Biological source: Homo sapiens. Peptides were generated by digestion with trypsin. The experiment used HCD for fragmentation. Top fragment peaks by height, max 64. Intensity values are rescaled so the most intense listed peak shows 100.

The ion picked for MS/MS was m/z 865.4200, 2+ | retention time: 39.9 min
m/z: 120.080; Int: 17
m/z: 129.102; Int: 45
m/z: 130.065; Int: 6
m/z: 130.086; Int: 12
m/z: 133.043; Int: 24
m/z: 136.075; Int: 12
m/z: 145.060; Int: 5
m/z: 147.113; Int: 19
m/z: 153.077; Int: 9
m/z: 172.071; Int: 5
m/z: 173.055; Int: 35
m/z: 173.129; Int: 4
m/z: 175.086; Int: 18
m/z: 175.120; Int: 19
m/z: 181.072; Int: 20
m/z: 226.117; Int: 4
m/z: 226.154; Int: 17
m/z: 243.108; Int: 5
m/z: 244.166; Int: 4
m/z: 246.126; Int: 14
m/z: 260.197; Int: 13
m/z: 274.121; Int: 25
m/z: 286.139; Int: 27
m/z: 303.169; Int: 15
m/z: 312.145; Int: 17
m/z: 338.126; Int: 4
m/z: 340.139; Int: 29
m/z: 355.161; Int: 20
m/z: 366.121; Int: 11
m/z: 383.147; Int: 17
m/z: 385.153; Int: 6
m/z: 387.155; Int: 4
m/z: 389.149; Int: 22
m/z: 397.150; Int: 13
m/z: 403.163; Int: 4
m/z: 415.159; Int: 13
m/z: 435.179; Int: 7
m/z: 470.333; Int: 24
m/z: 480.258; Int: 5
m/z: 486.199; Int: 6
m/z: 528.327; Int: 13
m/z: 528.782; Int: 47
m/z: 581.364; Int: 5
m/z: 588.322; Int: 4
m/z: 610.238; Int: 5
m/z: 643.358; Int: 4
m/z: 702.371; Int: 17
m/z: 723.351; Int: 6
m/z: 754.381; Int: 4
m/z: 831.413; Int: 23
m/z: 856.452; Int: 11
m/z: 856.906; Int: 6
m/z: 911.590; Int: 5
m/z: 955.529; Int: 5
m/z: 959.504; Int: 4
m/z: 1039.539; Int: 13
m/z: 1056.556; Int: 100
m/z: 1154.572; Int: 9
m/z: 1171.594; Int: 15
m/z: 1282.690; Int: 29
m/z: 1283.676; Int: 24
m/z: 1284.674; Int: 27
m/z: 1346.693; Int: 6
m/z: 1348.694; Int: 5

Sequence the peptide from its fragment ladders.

Precursor m/z = 865.4200, charge = 2+, neutral mass = 1728.825 Da.

Reading from the C-terminal end, the y series starts at water plus a proton (19.018):
y1 175.120: +156.102 = R
y(n) 588.322: +413.202 = a gap (residues unknown)
y(n) 702.371: +114.049 = N
y(n) 831.413: +129.042 = E
y(n) 959.504: +128.091 = K
y(n) 1056.556: +97.052 = P
y(n) 1171.594: +115.038 = D
y(n) 1284.674: +113.080 = L/I
Intact peptide (MH+) less the final y ion: 445.16 = a gap (residues unknown)

b series, N-terminal residue first, counted from a proton (1.007):
b(n) 173.055: +172.048 = a mass that would fit D + G
b(n) 286.139: +113.084 = L/I

From b 286.139, y 1284.674 and the neutral mass: 160.03 = C(+57.02)

So far the sequence reads [172.048]LC(cam)LDPKEN[413.202]R, with masses in place of the unread parts. L = Leu or Ile.

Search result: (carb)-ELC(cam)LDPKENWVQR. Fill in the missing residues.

- (carb)-E: calculated 172.048, observed 172.048
- WVQ: calculated 413.206, observed 413.202
Calculated mass 1728.825 Da; observed 1728.825 Da.

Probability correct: 99%
Identified fragments:
- y8, 1056.556
- y8^2+, 528.782
- b1, 173.055
- y10, 1284.674
- b2, 286.139
- immonium C(cam), 133.043
- y6, 831.413
- int(C(cam)LD), 389.149
- y1, 175.120
- y5, 702.371
- y9, 1171.594
- y8-NH3, 1039.539
- y9-NH3, 1154.572
- int(C(cam)LDP), 486.199
- p-NH3^2+, 856.906
- a1, 145.060
- y7^2+, 480.258
- y7, 959.504
- y4, 588.322